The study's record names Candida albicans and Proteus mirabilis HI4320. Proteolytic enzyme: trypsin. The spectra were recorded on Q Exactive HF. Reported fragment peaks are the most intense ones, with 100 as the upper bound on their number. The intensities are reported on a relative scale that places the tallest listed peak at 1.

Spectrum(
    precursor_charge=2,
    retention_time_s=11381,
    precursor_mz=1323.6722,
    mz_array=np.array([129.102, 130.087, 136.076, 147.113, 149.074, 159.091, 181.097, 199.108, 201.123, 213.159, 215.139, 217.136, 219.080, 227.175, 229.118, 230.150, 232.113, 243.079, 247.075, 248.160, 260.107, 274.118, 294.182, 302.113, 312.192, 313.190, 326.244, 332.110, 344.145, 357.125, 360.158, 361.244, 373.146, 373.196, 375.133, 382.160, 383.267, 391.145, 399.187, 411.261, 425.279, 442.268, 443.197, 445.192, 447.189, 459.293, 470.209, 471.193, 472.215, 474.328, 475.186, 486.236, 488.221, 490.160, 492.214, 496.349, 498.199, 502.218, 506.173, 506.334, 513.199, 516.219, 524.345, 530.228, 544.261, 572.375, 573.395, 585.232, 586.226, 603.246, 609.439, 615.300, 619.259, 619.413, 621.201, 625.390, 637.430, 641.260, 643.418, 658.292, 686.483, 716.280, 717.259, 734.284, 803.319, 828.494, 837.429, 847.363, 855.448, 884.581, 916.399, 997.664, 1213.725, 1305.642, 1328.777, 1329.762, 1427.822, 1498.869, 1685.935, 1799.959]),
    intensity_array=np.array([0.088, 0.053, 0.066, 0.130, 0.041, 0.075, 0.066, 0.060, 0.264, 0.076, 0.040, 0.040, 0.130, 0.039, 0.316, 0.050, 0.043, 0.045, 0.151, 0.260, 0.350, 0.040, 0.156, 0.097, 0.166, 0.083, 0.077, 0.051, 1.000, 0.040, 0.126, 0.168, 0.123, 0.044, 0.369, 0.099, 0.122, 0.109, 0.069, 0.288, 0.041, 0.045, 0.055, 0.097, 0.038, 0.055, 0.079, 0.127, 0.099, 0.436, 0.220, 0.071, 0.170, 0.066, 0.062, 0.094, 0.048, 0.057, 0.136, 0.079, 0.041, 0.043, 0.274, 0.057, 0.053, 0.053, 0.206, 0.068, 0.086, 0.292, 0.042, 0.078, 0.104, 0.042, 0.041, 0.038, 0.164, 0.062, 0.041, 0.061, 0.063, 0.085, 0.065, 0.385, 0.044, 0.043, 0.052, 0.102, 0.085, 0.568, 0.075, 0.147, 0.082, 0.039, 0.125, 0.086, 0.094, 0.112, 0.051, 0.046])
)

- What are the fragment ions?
  147.113 -> y1; 248.160 -> y2; 361.244 -> y3; 474.328 -> y4; 573.395 -> y5; 686.483 -> y6; 884.581 -> y8; 997.664 -> y9; 1328.777 -> y12; 1427.822 -> y13; 1498.869 -> y14; 229.118 -> b2; 344.145 -> b3; 475.186 -> b4; 603.246 -> b5; 734.284 -> b6; 847.363 -> b7; 129.102 -> y1-H2O; 130.087 -> y1-NH3; 230.150 -> y2-H2O; 585.232 -> b5-H2O; 716.280 -> b6-H2O; 717.259 -> b6-NH3; 201.123 -> a2; 447.189 -> a4; 181.097 -> internal-PT-H2O; 199.108 -> internal-PT; 213.159 -> internal-LV; 215.139 -> internal-TL; 219.080 -> internal-DM-CO; 227.175 -> internal-LL; 232.113 -> internal-MQ-CO; 247.075 -> internal-DM; 260.107 -> internal-MQ; 274.118 -> internal-DW-CO; 294.182 -> internal-LPT-H2O; 302.113 -> internal-DW; 312.192 -> internal-LPT; 326.244 -> internal-LVL; 332.110 -> internal-DSE; 360.158 -> internal-LDM; 375.133 -> internal-DMQ; 391.145 -> internal-MQM; 411.261 -> internal-PTLV; 425.279 -> internal-LPTL; 445.192 -> internal-DSEL; 486.236 -> internal-IDWA; 506.173 -> internal-DMQM; 524.345 -> internal-PTLVL; 637.430 -> internal-PTLVLL; 159.091 -> immonium W

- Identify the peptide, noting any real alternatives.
  DLDMQMIDWAVDSELPTLVLLTK
Estimated confidence: 0.99

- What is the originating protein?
  Probable GTP-binding protein EngB (engB, B4EZ64, Proteus mirabilis), residues 124 to 146.

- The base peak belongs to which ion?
  Peak at m/z 344.145, assigned b3: the first 3 residues (DLD), charge 1+.

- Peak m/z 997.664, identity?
  The peak at m/z 997.664 comes from y9, that is, the last 9 residues (LPTLVLLTK), charge 1+.

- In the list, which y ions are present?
  y1, y2, y3, y4, y5, y6, y8, y9, y12, y13 and y14.